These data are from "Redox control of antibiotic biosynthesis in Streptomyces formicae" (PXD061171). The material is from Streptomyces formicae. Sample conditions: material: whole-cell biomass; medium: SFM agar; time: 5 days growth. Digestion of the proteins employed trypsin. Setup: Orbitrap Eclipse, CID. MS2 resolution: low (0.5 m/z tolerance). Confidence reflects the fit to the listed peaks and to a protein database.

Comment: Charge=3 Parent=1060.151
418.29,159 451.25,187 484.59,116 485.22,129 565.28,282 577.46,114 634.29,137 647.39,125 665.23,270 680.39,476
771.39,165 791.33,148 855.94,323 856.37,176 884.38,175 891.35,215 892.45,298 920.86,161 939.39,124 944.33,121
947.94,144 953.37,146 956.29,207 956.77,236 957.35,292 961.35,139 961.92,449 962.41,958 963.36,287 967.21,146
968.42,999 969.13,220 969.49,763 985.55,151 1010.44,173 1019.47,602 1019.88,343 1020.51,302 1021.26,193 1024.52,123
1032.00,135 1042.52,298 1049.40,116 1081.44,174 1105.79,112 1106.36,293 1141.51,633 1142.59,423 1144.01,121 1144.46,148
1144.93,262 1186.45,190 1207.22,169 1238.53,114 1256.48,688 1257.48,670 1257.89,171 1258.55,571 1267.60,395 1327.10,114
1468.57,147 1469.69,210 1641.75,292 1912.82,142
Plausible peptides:
1. [TMTpro]-LSC[Carbamidomethyl]PESYDPDGDGDVDAIC[Carbamidomethyl]QDGGK[TMTpro], probability 99%
Mods: a TMTpro tag on the N-terminus, carbamidomethylation on C3, carbamidomethylation on C19 and a TMTpro tag on K24; Share of listed intensity explained: 53%; Backbone bonds with an ion: 13 of 23; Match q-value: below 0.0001; Protein match: Secreted subtilisin-like protease (KY5_1731, A0A291Q4X0); Position in protein: 471-494; Precursor neutral mass: 3177.431 Da
What each peak is:
418.29,159(b1) 451.25,187(y1) 484.59,116(n/a) 485.22,129(n/a) 565.28,282(y3) 577.46,114(n/a) 634.29,137(y9^2+) 647.39,125(b3-H2O) 665.23,270(b3) 680.39,476(y4)
771.39,165(n/a) 791.33,148(y5-NH3) 855.94,323(y14^2+) 856.37,176(n/a) 884.38,175(n/a) 891.35,215(b5) 892.45,298(n/a) 920.86,161(n/a) 939.39,124(n/a) 944.33,121(n/a)
947.94,144(n/a) 953.37,146(y16-NH3^2+ or y16-H2O^2+) 956.29,207(n/a) 956.77,236(b15^2+) 957.35,292(n/a) 961.35,139(n/a) 961.92,449(n/a) 962.41,958(y16^2+) 963.36,287(n/a) 967.21,146(n/a)
968.42,999(y6) 969.13,220(n/a) 969.49,763(n/a) 985.55,151(n/a) 1010.44,173(y17-H2O^2+) 1019.47,602(y17^2+) 1019.88,343(n/a) 1020.51,302(n/a) 1021.26,193(n/a) 1024.52,123(n/a)
1032.00,135(n/a) 1042.52,298(n/a) 1049.40,116(b17^2+) 1081.44,174(y7) 1105.79,112(n/a) 1106.36,293(b18^2+) 1141.51,633(b7) 1142.59,423(b7 isotope) 1144.01,121(n/a) 1144.46,148(n/a)
1144.93,262(y19^2+) 1186.45,190(b19^2+) 1207.22,169(n/a) 1238.53,114(b8-H2O) 1256.48,688(b8) 1257.48,670(n/a) 1257.89,171(y21^2+) 1258.55,571(n/a) 1267.60,395(y9) 1327.10,114(b22-H2O^2+)
1468.57,147(b10) 1469.69,210(n/a) 1641.75,292(n/a) 1912.82,142(n/a)